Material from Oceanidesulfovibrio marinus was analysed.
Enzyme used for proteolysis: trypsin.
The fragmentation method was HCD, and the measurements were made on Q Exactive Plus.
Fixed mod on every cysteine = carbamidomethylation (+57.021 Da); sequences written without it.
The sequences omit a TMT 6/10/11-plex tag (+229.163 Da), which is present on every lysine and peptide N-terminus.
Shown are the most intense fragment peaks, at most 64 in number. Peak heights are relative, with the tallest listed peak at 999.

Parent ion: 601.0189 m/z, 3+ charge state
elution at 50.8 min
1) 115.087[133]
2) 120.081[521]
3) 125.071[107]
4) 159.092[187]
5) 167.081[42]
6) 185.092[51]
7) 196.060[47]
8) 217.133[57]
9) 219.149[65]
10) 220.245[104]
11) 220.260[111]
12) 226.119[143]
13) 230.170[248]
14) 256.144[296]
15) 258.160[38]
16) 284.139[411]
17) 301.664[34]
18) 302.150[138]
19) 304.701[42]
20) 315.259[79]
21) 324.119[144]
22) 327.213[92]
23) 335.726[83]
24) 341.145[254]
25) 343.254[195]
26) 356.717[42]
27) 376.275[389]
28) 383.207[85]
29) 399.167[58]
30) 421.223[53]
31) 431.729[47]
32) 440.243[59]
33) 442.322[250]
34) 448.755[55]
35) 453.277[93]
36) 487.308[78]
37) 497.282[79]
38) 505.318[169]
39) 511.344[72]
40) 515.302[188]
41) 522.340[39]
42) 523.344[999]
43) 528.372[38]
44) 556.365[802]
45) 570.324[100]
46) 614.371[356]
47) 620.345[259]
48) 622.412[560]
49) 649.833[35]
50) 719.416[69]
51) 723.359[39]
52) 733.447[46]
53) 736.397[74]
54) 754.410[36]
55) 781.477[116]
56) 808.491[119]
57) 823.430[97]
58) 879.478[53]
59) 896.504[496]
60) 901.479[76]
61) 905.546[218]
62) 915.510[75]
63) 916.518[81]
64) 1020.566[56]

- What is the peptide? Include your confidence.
  1. IVNPQDPWVFK	firm, 99%

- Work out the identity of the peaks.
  {"imm. F": 120.081, "imm. W": 159.092, "int(PQ)": 226.119, "whole tag": 230.170, "int(PW-28)": 256.144, "int(PW)": 284.139, "a_1": 315.259, "int(PQD)": 341.145, "b_1": 343.254, "y_1": 376.275, "int(PWV)": 383.207, "int(DPW)": 399.167, "b_2": 442.322, "y_5^2": 453.277, "y_2": 523.344, "a_3": 528.372, "b_3": 556.365, "y_3": 622.412, "b_5": 781.477, "y_4": 808.491, "b_6-17": 879.478, "b_6": 896.504, "y_5": 905.546, "y_6": 1020.566}

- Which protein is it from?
  ABC transporter substrate-binding protein (E8L03_09810, A0ABX6NF42), residues 134 to 144 (not unique: other genes encoding it, 1).

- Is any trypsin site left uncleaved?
  Missed cleavages: none.

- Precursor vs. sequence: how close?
  Referenced to the computed m/z of 601.0186, the error is +0.5 ppm.

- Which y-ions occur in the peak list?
  y1, y2, y3, y4, y5 and y6.